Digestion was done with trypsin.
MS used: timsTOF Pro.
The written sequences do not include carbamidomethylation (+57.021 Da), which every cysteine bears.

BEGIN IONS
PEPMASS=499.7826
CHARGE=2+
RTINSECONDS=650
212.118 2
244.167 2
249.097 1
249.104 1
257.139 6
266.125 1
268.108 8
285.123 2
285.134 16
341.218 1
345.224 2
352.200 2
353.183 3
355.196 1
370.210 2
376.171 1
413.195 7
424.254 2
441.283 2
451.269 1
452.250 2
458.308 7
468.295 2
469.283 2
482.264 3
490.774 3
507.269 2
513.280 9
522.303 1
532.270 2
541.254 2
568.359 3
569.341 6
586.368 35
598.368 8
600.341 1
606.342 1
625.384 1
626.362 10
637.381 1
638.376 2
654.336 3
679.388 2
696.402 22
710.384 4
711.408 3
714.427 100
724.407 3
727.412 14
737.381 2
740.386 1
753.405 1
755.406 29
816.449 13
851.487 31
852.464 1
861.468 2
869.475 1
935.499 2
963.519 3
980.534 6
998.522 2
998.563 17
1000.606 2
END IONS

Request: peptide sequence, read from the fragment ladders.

Converting the precursor at m/z 499.7826 (2+) to neutral mass gives 997.551 Da.

From the C-terminus, the y series, with water plus one proton (19.018) as its origin:
y 345.224: +326.206 = a gap (residues unknown)
y 458.308: +113.084 = L/I
y 586.368: +128.060 = Q
y 714.427: +128.059 = Q
y 851.487: +137.060 = H
The gap from the last y ion to the whole peptide (MH+) is 147.07, which corresponds to F

b series, read from the N-terminus, beginning at a proton (1.007):
b2 285.134: +284.127 = a gap, perhaps F + H
b3 413.195: +128.061 = Q
b4 541.254: +128.059 = Q
b5 654.336: +113.082 = L/I
b6 753.405: +99.069 = V
From the final b ion to the full peptide (MH+, water subtracted): 227.14 = a gap, perhaps A + R, or L/I + N, or Q + V

These singly charged ions give only part of the sequence: FHQQLV(227.14 Da). L stands for leucine or isoleucine, which have the same mass.

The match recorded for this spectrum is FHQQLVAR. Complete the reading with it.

The gap of 227.14 is AR, calculated 227.138.
The whole peptide comes to 997.546 Da, against 997.551 measured.

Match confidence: 99%
Fragment annotation:
- 345.224: y3
- 458.308: y4
- 586.368: y5
- 714.427: y6
- 851.487: y7
- 285.134: b2
- 413.195: b3
- 541.254: b4
- 654.336: b5
- 753.405: b6
- 441.283: y4-NH3
- 569.341: y5-NH3
- 257.139: a2
- 490.774: parent-H2O^2
- 266.125: HQ internal
- 341.218: QLV internal
- 370.210: QQL internal
- 507.269: HQQL internal